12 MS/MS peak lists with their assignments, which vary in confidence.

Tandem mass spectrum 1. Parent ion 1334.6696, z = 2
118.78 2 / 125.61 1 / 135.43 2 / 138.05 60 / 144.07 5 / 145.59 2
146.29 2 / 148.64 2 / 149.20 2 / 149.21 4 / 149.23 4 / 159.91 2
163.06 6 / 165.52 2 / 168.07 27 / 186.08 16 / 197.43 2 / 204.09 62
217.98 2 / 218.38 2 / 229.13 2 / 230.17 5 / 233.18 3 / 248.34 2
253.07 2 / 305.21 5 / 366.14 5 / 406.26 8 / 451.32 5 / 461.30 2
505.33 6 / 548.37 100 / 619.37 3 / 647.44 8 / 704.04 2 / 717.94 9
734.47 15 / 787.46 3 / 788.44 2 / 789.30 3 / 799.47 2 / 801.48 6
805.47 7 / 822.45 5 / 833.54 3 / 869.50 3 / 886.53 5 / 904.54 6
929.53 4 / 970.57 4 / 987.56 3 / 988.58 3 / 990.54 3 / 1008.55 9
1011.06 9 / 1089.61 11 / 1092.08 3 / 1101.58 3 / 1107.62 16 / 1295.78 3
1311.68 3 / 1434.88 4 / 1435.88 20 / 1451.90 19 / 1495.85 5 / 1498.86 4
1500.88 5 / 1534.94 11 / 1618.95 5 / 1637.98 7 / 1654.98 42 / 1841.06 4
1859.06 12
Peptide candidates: {"(tmtpro)-TVN(HexNAc2Hex5)VSVPK(tmtpro)": "probable"}
Modifications: a TMTpro tag on the N-terminus, an N-glycan of composition HexNAc2Hex5 on N3 and a TMTpro tag on K8; Matched intensity: 65%; Backbone bonds with an ion: 7 of 7; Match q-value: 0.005; Species: Mus musculus
Fragment ions: y2 (548.37); HexNAc oxonium (204.09); HexNAc fragment oxonium (138.05); Y1 (1654.98); HexNAc-2H2O oxonium (168.07); Y0 (1451.90); HexNAc-H2O oxonium (186.08); y4 (734.47); b1 (406.26); y3 (647.44); b5 (805.47); b6 (904.54); b2 (505.33); HexNAc fragment oxonium (144.07); b6-H2O (886.53); y1 (451.32); tag ion (305.21); HexHexNAc oxonium (366.14); Y2²⁺ (929.53); b3 (619.37); y5 (833.54); b5-H2O (787.46); b5-NH3 (788.44)

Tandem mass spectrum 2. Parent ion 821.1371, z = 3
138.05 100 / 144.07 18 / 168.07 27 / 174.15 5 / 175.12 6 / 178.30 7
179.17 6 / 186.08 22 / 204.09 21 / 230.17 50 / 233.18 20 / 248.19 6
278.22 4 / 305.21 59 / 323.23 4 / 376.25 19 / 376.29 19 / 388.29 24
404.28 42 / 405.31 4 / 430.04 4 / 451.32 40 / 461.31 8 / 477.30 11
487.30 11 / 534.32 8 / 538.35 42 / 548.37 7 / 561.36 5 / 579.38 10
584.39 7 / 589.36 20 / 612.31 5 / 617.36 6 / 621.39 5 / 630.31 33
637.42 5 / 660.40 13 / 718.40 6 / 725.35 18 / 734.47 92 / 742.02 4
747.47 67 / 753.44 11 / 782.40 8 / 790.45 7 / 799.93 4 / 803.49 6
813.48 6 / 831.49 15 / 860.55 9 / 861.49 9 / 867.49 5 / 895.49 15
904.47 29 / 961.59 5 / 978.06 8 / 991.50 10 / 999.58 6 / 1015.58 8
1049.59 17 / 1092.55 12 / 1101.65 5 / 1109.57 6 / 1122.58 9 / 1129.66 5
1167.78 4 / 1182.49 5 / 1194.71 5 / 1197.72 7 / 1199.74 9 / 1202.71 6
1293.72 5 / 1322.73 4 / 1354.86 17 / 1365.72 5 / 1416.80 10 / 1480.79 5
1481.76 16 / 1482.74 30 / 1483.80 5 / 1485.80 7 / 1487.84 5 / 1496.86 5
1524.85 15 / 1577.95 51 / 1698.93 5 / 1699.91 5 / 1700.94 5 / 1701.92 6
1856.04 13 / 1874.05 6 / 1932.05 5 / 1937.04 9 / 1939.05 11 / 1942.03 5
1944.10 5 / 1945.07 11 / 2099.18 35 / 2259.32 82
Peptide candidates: {"(tmtpro)-VGQAEDSTK(tmtpro)PVSK(tmtpro) with O-linked sugar of composition HexNAc1 (+203.079 Da) (unlocalised)": "probable"}
Fragment ions: HexNAc fragment oxonium (138.05); y4 (734.47); tag ion (305.21); y2 (538.35); b1 (404.28); y1 (451.32); b6 (904.47); HexNAc-2H2O oxonium (168.07); HexNAc-H2O oxonium (186.08); HexNAc oxonium (204.09); b3 (589.36); a1 (376.29); HexNAc fragment oxonium (144.07); y7 (1354.86); b9 (1524.85); b4 (660.40); b8 (1092.55); Y0³⁺ (753.44); b7 (991.50); b2 (461.31); internal-STK(tmtpro) (621.39); a3 (561.36); Y0²⁺ (1129.66); y3 (637.42); a9 (1496.86)

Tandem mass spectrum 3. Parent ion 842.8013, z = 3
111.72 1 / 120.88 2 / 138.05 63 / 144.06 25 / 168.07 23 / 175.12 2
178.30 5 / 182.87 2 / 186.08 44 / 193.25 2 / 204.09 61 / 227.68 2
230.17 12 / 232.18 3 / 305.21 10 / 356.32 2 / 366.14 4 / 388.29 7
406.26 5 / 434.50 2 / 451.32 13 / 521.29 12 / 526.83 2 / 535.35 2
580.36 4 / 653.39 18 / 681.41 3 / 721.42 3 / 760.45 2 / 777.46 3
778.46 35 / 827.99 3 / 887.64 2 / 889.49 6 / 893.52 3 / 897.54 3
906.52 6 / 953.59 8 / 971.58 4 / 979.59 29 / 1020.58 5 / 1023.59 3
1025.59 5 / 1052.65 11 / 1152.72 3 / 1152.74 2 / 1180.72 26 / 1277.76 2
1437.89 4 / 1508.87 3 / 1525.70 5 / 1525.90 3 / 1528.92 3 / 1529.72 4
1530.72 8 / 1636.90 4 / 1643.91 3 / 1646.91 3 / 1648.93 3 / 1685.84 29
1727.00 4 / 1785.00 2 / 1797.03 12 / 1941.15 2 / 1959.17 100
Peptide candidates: {"(tmtpro)-TDK(tmtpro)VQPTEK(tmtpro) and O-linked sugar of composition HexNAc2Hex1 (+568.212 Da), position not fixed by the fragments": "probable"}
Fragment ions: HexNAc fragment oxonium (138.05); HexNAc oxonium (204.09); HexNAc-H2O oxonium (186.08); y4 (778.46); Y0²⁺ (979.59); b5 (1180.72); HexNAc fragment oxonium (144.06); HexNAc-2H2O oxonium (168.07); Y0³⁺ (653.39); y1 (451.32); b2 (521.29); b4 (1052.65); tag ion (305.21); b3 (953.59); y5 (906.52); y5-NH3 (889.49); b1 (406.26); y2 (580.36); y7 (1437.89); HexHexNAc oxonium (366.14); y3 (681.41); a5 (1152.72); y4-H2O (760.45); b6 (1277.76); b4²⁺ (526.83)

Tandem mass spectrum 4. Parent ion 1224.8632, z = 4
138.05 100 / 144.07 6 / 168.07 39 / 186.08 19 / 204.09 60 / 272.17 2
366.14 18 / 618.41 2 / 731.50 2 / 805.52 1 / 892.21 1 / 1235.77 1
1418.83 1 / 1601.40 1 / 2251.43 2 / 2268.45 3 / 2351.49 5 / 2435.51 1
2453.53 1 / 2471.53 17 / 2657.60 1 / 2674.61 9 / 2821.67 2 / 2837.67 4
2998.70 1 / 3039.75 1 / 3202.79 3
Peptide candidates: {"(tmtpro)-TVLISK(tmtpro)NVTK(tmtpro)PR plus an N-glycan near 2628 Da; its composition is open": "probable"}
Fragment ions: HexNAc fragment oxonium (138.05); HexNAc oxonium (204.09); HexNAc-2H2O oxonium (168.07); HexNAc-H2O oxonium (186.08); HexHexNAc oxonium (366.14); Y1 (2471.53); Y2 (2674.61); HexNAc fragment oxonium (144.07); Y0 (2268.45); y2 (272.17); b4 (731.50); b3 (618.41); Y3²⁺ (1418.83); y4 (805.52); Y2³⁺ (892.21); Y4 (2998.70)

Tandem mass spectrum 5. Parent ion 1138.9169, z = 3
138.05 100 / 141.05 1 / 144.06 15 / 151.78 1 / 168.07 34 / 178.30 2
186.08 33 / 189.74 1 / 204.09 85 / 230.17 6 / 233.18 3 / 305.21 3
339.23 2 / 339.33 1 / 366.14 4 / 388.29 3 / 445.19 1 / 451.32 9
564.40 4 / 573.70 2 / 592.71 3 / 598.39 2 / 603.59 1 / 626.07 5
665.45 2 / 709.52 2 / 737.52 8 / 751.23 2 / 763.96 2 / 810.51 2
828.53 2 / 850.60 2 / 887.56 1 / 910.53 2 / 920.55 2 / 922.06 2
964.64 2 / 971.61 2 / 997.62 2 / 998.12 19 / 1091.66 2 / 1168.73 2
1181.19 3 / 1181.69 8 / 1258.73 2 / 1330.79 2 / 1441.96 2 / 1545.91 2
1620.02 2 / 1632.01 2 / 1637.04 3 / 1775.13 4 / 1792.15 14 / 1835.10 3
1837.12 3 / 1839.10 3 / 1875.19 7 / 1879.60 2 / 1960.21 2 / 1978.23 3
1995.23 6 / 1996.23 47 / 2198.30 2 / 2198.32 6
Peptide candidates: {"(tmtpro)-K(tmtpro)LN(HexNAc4Hex5)YTLK(tmtpro)": "probable"}
Modifications: a TMTpro tag on the N-terminus, a TMTpro tag on K1, an N-glycan of composition HexNAc4Hex5 on N3 and a TMTpro tag on K7; Matched intensity: 70%; Backbone bonds with an ion: 6 of 6; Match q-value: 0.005; Species: Mus musculus
Fragment ions: HexNAc fragment oxonium (138.05); HexNAc oxonium (204.09); HexNAc-2H2O oxonium (168.07); HexNAc-H2O oxonium (186.08); Y1²⁺ (998.12); HexNAc fragment oxonium (144.06); Y0 (1792.15); y1 (451.32); b1 (737.52); Y1 (1995.23); Y2 (2198.32); y2 (564.40); HexHexNAc oxonium (366.14); tag ion (305.21); b3 (964.64); a1 (709.52); y4 (828.53); b2 (850.60); y3 (665.45); y4-H2O (810.51)

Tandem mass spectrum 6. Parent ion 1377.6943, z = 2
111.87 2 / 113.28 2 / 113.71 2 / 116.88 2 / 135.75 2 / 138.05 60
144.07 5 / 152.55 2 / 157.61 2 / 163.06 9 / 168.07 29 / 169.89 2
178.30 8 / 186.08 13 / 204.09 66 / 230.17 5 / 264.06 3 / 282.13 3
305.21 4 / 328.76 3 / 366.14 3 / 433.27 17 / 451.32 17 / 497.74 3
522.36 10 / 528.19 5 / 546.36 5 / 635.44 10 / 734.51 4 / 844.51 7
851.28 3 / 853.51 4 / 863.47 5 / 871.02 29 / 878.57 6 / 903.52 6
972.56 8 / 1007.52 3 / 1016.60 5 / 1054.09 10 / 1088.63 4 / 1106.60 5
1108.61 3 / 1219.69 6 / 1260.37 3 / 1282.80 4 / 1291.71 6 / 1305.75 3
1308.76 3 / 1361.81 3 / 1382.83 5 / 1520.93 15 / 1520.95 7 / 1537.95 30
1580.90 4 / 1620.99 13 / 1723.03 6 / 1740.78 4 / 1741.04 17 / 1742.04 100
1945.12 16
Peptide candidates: {"(tmtpro)-QLN(HexNAc2Hex5)GSVIAK(tmtpro)": "probable"}
Modifications: a TMTpro tag on the N-terminus, an N-glycan of composition HexNAc2Hex5 on N3 and a TMTpro tag on K9; Matched intensity: 55%; Backbone bonds with an ion: 7 of 8; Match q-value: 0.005; Species: Mus musculus
Fragment ions: HexNAc oxonium (204.09); HexNAc fragment oxonium (138.05); Y0 (1537.95); Y1²⁺ (871.02); HexNAc-2H2O oxonium (168.07); b1 (433.27); Y1 (1741.04); y1 (451.32); HexNAc-H2O oxonium (186.08); y2 (522.36); y3 (635.44); Y2²⁺ (972.56); y6 (878.57); b6 (903.52); b2 (546.36); b7 (1016.60); Hex2HexNAc oxonium (528.19); HexNAc fragment oxonium (144.07); y4 (734.51); tag ion (305.21); HexHexNAc oxonium (366.14)

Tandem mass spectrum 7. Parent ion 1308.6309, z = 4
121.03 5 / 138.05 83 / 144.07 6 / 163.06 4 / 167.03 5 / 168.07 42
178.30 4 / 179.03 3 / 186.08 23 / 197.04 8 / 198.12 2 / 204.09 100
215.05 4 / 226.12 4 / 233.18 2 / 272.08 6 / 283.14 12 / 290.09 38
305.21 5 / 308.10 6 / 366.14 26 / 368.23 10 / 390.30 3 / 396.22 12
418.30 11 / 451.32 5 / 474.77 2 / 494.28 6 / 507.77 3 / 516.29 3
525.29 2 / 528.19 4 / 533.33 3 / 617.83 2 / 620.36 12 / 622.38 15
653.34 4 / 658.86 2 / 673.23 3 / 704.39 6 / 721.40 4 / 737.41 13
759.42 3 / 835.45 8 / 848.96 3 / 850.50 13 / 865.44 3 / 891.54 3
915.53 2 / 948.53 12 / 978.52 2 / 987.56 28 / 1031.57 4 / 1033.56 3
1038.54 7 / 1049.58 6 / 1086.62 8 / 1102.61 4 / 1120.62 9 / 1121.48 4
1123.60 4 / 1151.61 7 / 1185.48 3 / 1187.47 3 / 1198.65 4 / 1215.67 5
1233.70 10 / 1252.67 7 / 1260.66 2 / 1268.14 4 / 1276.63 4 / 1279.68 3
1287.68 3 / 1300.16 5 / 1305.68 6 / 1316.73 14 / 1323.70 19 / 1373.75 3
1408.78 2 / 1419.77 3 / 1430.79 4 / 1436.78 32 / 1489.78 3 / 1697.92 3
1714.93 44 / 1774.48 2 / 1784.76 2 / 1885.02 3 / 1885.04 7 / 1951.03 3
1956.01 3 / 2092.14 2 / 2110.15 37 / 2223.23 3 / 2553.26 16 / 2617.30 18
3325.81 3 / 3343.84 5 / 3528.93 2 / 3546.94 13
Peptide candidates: unidentified

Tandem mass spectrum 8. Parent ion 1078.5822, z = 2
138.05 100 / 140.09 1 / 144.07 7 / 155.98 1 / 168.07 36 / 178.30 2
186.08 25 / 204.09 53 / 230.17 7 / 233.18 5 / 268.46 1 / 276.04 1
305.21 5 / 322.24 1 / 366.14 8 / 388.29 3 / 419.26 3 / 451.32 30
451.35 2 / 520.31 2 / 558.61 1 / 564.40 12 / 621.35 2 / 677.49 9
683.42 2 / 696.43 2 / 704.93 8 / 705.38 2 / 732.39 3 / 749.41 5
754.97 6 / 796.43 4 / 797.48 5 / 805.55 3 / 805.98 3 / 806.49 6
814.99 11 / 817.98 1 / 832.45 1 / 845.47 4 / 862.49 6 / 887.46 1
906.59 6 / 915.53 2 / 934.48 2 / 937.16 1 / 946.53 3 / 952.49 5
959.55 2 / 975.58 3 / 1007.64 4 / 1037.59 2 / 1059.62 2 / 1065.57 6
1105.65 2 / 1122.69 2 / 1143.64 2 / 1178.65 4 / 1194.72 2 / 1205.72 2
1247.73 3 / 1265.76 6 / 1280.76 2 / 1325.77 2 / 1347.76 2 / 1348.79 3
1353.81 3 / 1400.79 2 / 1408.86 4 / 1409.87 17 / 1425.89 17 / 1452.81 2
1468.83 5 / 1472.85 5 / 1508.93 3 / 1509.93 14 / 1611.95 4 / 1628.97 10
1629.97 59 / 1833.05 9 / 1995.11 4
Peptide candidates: {"(tmtpro)-N(HexNAc2Hex2)TTQLLK(tmtpro)": "probable"}
Modifications: a TMTpro tag on the N-terminus, an N-glycan of composition HexNAc2Hex2 on N1 and a TMTpro tag on K7; Matched intensity: 58%; Backbone bonds with an ion: 6 of 6; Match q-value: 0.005; Species: Mus musculus
Fragment ions: HexNAc fragment oxonium (138.05); HexNAc oxonium (204.09); HexNAc-2H2O oxonium (168.07); y1 (451.32); HexNAc-H2O oxonium (186.08); Y0 (1425.89); y2 (564.40); Y1²⁺ (814.99); Y1 (1628.97); y3 (677.49); HexHexNAc oxonium (366.14); HexNAc fragment oxonium (144.07); b5 (862.49); y5 (906.59); tag ion (305.21); b4 (749.41); b5-NH3 (845.47); y6 (1007.64); y4 (805.55); b6 (975.58); b1 (419.26); b3 (621.35); b2 (520.31)

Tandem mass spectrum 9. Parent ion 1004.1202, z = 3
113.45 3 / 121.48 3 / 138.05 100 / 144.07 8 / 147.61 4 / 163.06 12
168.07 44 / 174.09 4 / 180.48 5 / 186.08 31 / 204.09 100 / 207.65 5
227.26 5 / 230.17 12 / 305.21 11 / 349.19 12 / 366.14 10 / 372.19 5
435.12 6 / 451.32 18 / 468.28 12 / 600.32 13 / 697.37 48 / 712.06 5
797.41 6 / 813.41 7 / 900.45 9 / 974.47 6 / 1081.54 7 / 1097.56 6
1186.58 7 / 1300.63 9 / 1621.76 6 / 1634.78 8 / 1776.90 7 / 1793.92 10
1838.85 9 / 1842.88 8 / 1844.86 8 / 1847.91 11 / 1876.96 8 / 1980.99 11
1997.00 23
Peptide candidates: {"[+304.2071]-YN[+1216.4229]QSVSNPC[+45.9877]K[+304.2071]": "probable"}
Species: Mus musculus
Fragment ions: HexNAc fragment oxonium (138.05); HexNAc oxonium (204.09); y3 (697.37); HexNAc-2H2O oxonium (168.07); HexNAc-H2O oxonium (186.08); Y1 (1997.00); y1 (451.32); y2 (600.32); y3²⁺ (349.19); b1 (468.28); tag ion (305.21); HexHexNAc oxonium (366.14); Y0 (1793.92); HexNAc fragment oxonium (144.07); b7 (1097.56); b4 (797.41)

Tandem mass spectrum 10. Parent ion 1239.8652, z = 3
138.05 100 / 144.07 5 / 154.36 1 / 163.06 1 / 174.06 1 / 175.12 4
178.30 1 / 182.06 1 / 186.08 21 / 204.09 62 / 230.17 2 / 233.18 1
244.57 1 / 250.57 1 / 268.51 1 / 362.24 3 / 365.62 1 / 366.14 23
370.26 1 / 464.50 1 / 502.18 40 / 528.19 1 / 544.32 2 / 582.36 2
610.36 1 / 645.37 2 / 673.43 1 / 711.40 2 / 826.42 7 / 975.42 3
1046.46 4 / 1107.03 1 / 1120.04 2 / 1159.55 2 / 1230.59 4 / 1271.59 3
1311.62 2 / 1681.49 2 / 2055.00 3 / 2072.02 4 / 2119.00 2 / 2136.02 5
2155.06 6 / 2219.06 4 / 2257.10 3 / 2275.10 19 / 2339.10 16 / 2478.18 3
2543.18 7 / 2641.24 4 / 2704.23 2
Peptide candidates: {"[+304.2071]-GTFTDC[+45.9877]ALAN[+1581.5551]M[+15.9949]TQQIR": "probable"}
Species: Mus musculus
Fragment ions: HexNAc fragment oxonium (138.05); HexNAc oxonium (204.09); HexHexNAc oxonium (366.14); HexNAc-H2O oxonium (186.08); Y1 (2339.10); b5 (826.42); HexNAc fragment oxonium (144.07); Y0 (2136.02); b7 (1046.46); y1 (175.12); b9 (1230.59); Y2²⁺ (1271.59); b1 (362.24); b6 (975.42); Y3 (2704.23); y4 (544.32); a3 (582.36); b8 (1159.55); y5 (645.37); b4 (711.40); Hex2HexNAc oxonium (528.19); b3 (610.36)

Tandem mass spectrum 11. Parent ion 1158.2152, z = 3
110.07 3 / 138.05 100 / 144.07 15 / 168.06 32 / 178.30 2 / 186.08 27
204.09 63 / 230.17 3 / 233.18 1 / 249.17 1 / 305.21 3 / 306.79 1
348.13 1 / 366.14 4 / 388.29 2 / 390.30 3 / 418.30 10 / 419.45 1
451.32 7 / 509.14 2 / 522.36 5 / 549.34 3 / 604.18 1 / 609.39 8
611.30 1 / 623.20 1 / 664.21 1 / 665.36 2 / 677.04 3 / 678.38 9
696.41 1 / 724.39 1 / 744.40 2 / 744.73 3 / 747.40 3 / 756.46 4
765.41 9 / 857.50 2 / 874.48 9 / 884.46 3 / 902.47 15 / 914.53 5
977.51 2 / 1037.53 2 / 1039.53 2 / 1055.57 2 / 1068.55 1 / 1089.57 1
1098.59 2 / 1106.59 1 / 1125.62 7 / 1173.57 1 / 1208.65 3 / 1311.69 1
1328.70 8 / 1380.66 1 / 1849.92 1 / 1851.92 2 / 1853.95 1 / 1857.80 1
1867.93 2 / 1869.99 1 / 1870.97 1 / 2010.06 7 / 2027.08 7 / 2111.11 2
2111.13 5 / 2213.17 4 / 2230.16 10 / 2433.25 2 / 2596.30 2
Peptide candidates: {"(tmtpro)-IMESHPNGTFSAK(tmtpro) plus an N-glycan near 1445 Da; its composition is open, taking the precursor as the M+1 isotope peak": "probable"}
Fragment ions: HexNAc fragment oxonium (138.05); HexNAc oxonium (204.09); HexNAc-2H2O oxonium (168.06); HexNAc-H2O oxonium (186.08); HexNAc fragment oxonium (144.07); b5 (902.47); Y1 (2230.16); b1 (418.30); a5 (874.48); b3 (678.38); b4 (765.41); y3 (609.39); y8 (1125.62); y1 (451.32); Y0 (2027.08); y6 (914.53); y2 (522.36); y4 (756.46); HexHexNAc oxonium (366.14); b5-H2O (884.46); b2 (549.34); tag ion (305.21); a1 (390.30); imm(H) (110.07); b4-H2O (747.40); y5 (857.50); Y2 (2433.25)

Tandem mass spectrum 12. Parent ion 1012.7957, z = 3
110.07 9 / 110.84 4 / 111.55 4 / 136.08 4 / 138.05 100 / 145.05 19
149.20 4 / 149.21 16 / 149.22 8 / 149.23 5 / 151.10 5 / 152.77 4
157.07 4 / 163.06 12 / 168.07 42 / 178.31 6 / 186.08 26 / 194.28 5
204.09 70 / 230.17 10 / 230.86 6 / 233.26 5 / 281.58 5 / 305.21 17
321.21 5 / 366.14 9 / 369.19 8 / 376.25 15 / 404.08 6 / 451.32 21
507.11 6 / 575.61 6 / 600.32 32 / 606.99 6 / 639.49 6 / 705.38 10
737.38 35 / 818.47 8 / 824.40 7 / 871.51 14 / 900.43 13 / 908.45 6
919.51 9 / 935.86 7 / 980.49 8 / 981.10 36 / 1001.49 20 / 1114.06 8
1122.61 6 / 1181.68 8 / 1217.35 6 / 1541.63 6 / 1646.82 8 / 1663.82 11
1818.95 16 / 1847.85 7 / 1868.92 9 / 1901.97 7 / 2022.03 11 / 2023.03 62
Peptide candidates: {"[+304.2071]-ASQN[+1216.4229]ITYHC[+45.9877]K[+304.2071] isolated at M+1": "probable"}
Fragment ions: HexNAc fragment oxonium (138.05); HexNAc oxonium (204.09); Y1 M+1 (2023.03); HexNAc-2H2O oxonium (168.07); y3 (737.38); y2 (600.32); HexNAc-H2O oxonium (186.08); y1 (451.32); y5 (1001.49); tag ion (305.21); Y0 (1818.95); b1 (376.25); y4 (900.43); Y1 (2022.03); b4 (705.38); b6 (919.51); imm(H) (110.07); HexHexNAc oxonium (366.14); b5 (818.47); y3²⁺ (369.19); Y0³⁺ (606.99); imm(Y) (136.08)

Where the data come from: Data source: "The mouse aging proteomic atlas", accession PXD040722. Sample species: Mus musculus. Digestion enzyme: trypsin. The measurements were made on Orbitrap Fusion Lumos.